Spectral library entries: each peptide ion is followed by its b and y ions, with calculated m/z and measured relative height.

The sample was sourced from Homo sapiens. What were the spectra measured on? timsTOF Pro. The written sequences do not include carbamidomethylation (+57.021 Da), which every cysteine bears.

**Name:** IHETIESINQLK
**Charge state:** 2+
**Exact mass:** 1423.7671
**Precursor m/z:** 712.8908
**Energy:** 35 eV
Peak m/z | rel. int. [%] | ion
--- | --- | ---
251.150 | 85 | b2
380.193 | 59 | b3
388.255 | 61 | y3
481.241 | 70 | b4
502.298 | 53 | y4
594.325 | 36 | b5
615.382 | 78 | y5
702.414 | 100 | y6
810.399 | 71 | b7
831.457 | 27 | y7
944.541 | 41 | y8
1037.526 | 71 | b9
1045.589 | 81 | y9
1174.631 | 65 | y10

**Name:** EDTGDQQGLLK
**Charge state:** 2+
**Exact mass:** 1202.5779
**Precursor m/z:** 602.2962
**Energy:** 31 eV
Peak m/z | rel. int. [%] | ion
--- | --- | ---
260.197 | 38 | y2
373.281 | 66 | y3
430.302 | 100 | y4
558.361 | 20 | y5
646.232 | 44 | b6
686.420 | 40 | y6
801.446 | 24 | y7
858.468 | 31 | y8
944.396 | 6 | b9
959.516 | 12 | y9

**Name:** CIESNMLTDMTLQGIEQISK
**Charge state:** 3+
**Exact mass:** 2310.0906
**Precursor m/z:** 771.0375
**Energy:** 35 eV
Peak m/z | rel. int. [%] | ion
--- | --- | ---
234.145 | 22 | y2
274.122 | 18 | b2
347.229 | 30 | y3
403.165 | 32 | b3
451.751 | 40 | y8++
475.287 | 23 | y4
490.197 | 29 | b4
508.293 | 39 | y9++
558.817 | 31 | y10++
604.240 | 35 | b5
604.330 | 44 | y5
624.337 | 30 | y11++
717.414 | 49 | y6
732.374 | 52 | y13++
735.280 | 54 | b6
774.436 | 100 | y7
848.364 | 26 | b7
902.494 | 82 | y8
949.412 | 11 | b8
1015.578 | 37 | y9
1019.495 | 19 | y18++
1064.439 | 19 | b9
1116.626 | 33 | y10
1463.741 | 16 | y13

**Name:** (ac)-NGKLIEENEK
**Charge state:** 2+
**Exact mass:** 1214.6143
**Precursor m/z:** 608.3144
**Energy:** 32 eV
Peak m/z | rel. int. [%] | ion
--- | --- | ---
342.177 | 41 | b3
455.261 | 73 | b4
761.368 | 100 | y6
826.430 | 44 | b7
874.452 | 78 | y7
1002.547 | 52 | y8
1069.516 | 8 | b9

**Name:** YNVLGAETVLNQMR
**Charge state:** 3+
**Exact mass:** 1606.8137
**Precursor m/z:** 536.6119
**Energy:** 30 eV
Peak m/z | rel. int. [%] | ion
--- | --- | ---
278.114 | 28 | b2
331.176 | 55 | y5++
377.182 | 30 | b3
434.218 | 23 | y3
490.266 | 25 | b4
531.274 | 26 | y9++
547.287 | 27 | b5
548.261 | 31 | y4
618.325 | 55 | b6
661.345 | 100 | y5
747.367 | 27 | b7
760.413 | 17 | y6
848.415 | 33 | b8
861.461 | 9 | y7

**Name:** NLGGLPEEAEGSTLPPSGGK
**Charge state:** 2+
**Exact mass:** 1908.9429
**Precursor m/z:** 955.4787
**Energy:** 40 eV
Peak m/z | rel. int. [%] | ion
--- | --- | ---
342.177 | 60 | b4
348.188 | 49 | y4
445.241 | 31 | y5
455.261 | 97 | b5
542.293 | 100 | y6
552.314 | 34 | b6
655.377 | 43 | y7
843.457 | 42 | y9
900.479 | 31 | y10
1010.479 | 26 | b10
1029.521 | 43 | y11
1067.500 | 20 | b11
1100.558 | 52 | y12
1229.601 | 27 | y13
1368.664 | 18 | b14
1455.696 | 46 | y15

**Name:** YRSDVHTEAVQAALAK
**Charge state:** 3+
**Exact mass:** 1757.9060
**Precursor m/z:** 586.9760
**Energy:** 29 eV
Peak m/z | rel. int. [%] | ion
--- | --- | ---
331.234 | 42 | y3
379.683 | 94 | b6++
522.231 | 74 | b4
530.246 | 94 | b9++
579.781 | 100 | b10++
619.349 | 96 | y12++
621.299 | 72 | b5
714.847 | 80 | b13++
771.472 | 69 | y8